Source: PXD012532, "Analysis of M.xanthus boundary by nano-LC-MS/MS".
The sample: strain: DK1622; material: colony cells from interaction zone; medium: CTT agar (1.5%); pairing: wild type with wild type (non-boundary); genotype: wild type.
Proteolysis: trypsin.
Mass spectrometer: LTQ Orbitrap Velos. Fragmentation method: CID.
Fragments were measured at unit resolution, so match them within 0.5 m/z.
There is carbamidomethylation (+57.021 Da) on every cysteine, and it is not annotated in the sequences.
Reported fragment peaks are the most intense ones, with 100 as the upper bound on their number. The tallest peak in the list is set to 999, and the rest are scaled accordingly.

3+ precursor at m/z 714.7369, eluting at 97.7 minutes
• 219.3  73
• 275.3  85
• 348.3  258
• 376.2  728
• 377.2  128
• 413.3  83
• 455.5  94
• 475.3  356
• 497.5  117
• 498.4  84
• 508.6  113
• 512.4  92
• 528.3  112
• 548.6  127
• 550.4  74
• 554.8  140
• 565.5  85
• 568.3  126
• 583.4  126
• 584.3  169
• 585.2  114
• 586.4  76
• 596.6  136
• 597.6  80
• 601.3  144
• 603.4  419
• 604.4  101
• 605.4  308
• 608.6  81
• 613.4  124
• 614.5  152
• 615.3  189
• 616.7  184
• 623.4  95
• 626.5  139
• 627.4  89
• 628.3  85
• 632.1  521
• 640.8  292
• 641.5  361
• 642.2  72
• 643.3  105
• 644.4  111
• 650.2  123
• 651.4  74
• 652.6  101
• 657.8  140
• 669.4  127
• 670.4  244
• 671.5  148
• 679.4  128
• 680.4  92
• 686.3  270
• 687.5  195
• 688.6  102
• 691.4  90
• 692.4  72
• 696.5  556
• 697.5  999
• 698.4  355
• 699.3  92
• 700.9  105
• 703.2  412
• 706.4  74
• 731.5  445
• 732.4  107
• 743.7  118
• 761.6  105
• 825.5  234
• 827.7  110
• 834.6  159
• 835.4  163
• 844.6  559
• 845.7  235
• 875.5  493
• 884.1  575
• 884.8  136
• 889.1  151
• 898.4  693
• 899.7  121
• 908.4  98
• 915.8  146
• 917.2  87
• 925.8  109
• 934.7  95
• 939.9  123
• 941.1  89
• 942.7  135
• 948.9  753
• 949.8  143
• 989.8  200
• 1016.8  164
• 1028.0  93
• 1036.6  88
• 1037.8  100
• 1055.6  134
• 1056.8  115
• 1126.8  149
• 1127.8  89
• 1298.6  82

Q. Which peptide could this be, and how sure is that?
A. VFTPAQVQALATALQQVTQK
P(correct): 0.99
Close rivals: nothing close

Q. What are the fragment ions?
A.
mz,ion
275.3,y2
376.2,y3
475.3,y4
603.4,y5
731.5,y6
844.6,y7
898.4,y17^2+
948.9,y18^2+
348.3,b3
644.4,b6
1055.6,b10
528.3,b10^2+
614.5,b12^2+
650.2,b13^2+
706.4,b14^2+
834.6,b16^2+
884.1,b17^2+
934.7,b18^2+
605.4,b12-H2O^2+
697.5,b14-H2O^2+
761.6,b15-H2O^2+
925.8,b18-H2O^2+
989.8,b19-H2O^2+
219.3,a2
377.2,y3 iso1
604.4,y5 iso1
732.4,y6 iso1
845.7,y7 iso1

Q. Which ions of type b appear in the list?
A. b3, b6, b10, b12, b13, b14, b16, b17 and b18.

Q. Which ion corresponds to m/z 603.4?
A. m/z 603.4 is due to y5, that is, the last 5 residues (QVTQK), charge 1+.